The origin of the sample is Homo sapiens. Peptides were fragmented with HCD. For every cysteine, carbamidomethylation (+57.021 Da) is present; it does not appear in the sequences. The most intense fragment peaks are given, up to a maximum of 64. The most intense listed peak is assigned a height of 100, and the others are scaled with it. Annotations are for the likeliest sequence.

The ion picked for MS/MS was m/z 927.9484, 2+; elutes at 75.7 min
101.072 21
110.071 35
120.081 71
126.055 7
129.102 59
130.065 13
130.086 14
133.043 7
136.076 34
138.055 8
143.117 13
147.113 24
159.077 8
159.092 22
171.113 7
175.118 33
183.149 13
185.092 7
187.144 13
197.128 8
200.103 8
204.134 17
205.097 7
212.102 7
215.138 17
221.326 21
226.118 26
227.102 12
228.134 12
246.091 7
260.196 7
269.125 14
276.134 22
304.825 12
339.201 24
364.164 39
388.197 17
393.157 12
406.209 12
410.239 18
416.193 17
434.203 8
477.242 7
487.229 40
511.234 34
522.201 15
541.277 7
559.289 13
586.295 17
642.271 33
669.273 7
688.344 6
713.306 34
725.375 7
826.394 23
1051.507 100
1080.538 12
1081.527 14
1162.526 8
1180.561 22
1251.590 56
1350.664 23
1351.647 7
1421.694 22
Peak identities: [(147.11, "y1 +K"), (204.13, "y2 +G"), (364.16, "y3 +C"), (511.23, "y4 +F"), (642.27, "y5 +M"), (713.31, "y6 +A"), (826.39, "y7 +I"), (1051.51, "y9 +PQ"), (1180.56, "y10 +E"), (1251.59, "y11 +A"), (1350.66, "y12 +V"), (1421.69, "y13 +A"), (434.20, "b5"), (129.10, "y1-H2O"), (130.09, "y1-NH3"), (1162.53, "y10-H2O"), (212.10, "b3-H2O"), (269.13, "b4-H2O"), (416.19, "b5-H2O"), (487.23, "b6-H2O"), (586.30, "b7-H2O"), (101.07, "a2"), (406.21, "a5"), (143.12, "AV-CO internal"), (159.08, "GT internal"), (171.11, "AV internal"), (205.10, "GF internal"), (226.12, "PQ internal"), (227.10, "EP internal"), (276.13, "GFA internal"), (339.20, "PQI internal"), (410.24, "PQIA internal"), (541.28, "PQIAM internal"), (688.34, "PQIAMF internal"), (120.08, "imm F"), (133.04, "imm C(cam)")]
Call: AGTGFAVAEPQIAMFCGK (prob. 99%)
PTMs: only the fixed ones
Formula: C82H127N21O24S2
Theoretical neutral mass: 1853.8804 Da
Error: +1.0 ppm
Protein match: Amyloid beta precursor like protein 2 (APLP2, Q06481)
Residues: 41-58
Species: Homo sapiens
Precursor neutral mass: 1853.882 Da
Stretches of unproven order: A1-F5, P10-Q11